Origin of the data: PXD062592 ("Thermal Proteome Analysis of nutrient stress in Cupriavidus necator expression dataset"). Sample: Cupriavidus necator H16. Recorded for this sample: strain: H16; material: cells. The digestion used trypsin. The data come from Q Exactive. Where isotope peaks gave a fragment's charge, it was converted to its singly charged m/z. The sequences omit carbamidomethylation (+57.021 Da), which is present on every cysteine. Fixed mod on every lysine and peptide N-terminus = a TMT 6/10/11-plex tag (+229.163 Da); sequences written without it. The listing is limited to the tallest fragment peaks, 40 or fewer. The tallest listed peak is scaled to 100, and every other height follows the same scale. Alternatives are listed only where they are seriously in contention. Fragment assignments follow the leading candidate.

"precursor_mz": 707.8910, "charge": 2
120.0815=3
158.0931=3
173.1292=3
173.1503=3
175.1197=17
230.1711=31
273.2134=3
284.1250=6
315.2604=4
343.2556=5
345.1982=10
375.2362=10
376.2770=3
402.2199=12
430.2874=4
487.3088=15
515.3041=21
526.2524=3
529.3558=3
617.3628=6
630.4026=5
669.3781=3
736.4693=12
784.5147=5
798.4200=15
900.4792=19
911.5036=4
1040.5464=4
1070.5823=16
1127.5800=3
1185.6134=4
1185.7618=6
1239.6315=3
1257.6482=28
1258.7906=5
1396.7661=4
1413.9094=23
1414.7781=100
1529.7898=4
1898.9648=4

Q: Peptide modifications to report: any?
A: No.

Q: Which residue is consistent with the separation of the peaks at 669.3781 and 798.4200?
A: The residue mass of glutamate (E) is 129.0426, which matches the gap of 129.0419.

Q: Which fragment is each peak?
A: 175.1197 y_1; 375.2362 y_3; 617.3628 y_5; 900.4792 y_8; 1070.5823 y_10; 345.1982 b_1; 402.2199 b_2; 515.3041 b_3; 669.3781 b_5; 798.4200 b_6; 911.5036 b_7; 1040.5464 b_8; 1127.5800 b_9; 158.0931 y_1-NH3; 487.3088 a_3; 1414.7781 parent; 284.1250 internal PGE; 526.2524 internal PGELE; 230.1711 intact tag

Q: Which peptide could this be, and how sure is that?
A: DGLPGELESIR [99%]

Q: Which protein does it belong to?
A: Uncharacterized protein (H16_A0992, Q0KCY6), residues 72 to 82.

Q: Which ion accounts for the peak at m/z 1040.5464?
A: m/z 1040.5464 is assigned as b_8, that is, the first 8 residues (DGLPGELE), charge 1+.

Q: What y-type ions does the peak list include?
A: y1, y3, y5, y8 and y10.

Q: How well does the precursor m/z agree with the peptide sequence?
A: The calculated m/z comes out at 707.8906, for an error of +0.6 ppm.